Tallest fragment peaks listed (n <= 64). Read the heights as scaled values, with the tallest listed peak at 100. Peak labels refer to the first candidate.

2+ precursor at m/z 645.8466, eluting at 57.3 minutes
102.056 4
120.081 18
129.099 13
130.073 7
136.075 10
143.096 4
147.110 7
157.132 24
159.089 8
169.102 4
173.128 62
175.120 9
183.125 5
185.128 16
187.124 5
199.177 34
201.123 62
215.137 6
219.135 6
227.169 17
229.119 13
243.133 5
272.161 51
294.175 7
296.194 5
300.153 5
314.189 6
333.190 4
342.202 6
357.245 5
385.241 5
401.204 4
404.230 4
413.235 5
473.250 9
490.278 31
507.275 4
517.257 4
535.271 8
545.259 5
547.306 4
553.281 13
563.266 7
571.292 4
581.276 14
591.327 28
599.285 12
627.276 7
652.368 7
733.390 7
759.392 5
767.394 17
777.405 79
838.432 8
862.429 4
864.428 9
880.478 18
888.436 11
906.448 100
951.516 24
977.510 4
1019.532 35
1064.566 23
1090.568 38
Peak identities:
mz,ion
102.056,Imm-E
120.081,Imm-F
159.089,Imm-W
173.128,a2
175.120,y1
185.128,int LA
201.123,b2
215.137,int IE-28
243.133,int IE
272.161,b3
385.241,b4
473.250,y4-17
490.278,y4
591.327,y5
759.392,y6-18
777.405,y6
888.436,y7-18
906.448,y7
1019.532,y8
1090.568,y9
Best match: SLAIEWTPFAR (confident, 99%)
Molecular formula: C61H91N15O16
Monoisotopic mass: 1289.6768 Da
Precursor error: +1.4 ppm
Neutral mass: 1289.679 Da

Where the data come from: Digested with trypsin.